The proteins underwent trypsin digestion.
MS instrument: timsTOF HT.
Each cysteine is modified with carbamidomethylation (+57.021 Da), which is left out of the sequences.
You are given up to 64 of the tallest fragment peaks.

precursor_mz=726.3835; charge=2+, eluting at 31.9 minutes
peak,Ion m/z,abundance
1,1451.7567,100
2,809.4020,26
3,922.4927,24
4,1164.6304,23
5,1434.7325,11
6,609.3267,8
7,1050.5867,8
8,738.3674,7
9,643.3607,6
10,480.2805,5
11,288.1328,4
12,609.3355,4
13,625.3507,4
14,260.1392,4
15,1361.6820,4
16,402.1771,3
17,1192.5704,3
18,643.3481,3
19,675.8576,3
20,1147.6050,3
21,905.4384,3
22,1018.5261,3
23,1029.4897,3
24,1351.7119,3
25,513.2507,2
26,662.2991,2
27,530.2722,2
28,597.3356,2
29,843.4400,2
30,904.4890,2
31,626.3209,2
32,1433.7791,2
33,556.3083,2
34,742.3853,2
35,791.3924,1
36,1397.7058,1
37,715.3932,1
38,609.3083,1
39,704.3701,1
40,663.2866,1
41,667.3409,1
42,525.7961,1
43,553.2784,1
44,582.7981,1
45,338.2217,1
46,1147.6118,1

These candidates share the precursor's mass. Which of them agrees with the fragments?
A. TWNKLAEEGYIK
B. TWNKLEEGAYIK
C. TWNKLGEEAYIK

Answer: A
b and y ions that find a matching peak: 16 for A, 12 for B and 12 for C.

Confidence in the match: 99%
Peak annotations: 260.14: a2; 288.13: b2; 402.18: b3; 480.28: y4; 513.25: b4-NH3; 525.80: y9^2+; 530.27: b4; 609.33: y5; 625.35: b5-H2O; 626.32: b5-NH3; 643.36: b5; 667.34: y11-NH3^2+; 675.86: y11^2+; 738.37: y6; 791.39: y7-H2O; 809.40: y7; 843.44: b7; 904.49: y8-H2O; 922.49: y8; 1029.49: b9; 1050.59: y9; 1147.61: y10-NH3; 1164.63: y10; 1192.57: b10; 1451.76: p